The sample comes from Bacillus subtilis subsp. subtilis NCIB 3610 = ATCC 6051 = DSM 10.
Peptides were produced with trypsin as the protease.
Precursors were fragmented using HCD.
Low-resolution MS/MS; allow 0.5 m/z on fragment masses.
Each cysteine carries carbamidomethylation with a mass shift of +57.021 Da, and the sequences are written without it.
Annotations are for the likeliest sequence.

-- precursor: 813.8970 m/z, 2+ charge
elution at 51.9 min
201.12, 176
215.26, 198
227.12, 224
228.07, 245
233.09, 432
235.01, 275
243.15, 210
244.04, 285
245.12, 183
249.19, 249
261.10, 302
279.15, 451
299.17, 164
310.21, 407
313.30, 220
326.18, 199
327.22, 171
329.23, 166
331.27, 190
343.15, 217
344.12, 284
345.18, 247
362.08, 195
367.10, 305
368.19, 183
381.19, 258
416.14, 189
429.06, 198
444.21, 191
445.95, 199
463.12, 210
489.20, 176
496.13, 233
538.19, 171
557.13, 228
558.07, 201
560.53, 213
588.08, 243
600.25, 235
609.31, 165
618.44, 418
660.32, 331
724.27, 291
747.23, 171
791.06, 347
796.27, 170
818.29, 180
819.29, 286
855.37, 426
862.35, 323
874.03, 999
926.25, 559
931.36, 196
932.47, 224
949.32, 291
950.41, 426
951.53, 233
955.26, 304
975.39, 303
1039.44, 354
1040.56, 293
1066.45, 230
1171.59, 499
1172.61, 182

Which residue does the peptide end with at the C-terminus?
Arginine, symbol R.

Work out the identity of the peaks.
[(538.19, "y4"), (724.27, "y6"), (855.37, "y7"), (926.25, "y8"), (1039.44, "y9"), (618.44, "y11^2"), (279.15, "b2"), (489.20, "b4"), (261.10, "b2-H2O"), (1040.56, "y9 isotope")]

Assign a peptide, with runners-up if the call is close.
YDIPVLAMSVESM[+15.9949]R (firm, 99%)

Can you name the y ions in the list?
y4, y6, y7, y8, y9 and y11.

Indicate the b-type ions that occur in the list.
b2 and b4.

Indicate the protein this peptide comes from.
Stage IV sporulation protein A (spoIVA, P35149), residues 208 to 221.

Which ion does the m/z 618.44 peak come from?
The ion at m/z 618.44 is y11^2, corresponding to the last 11 residues (PVLAMSVESMR), charge 2+.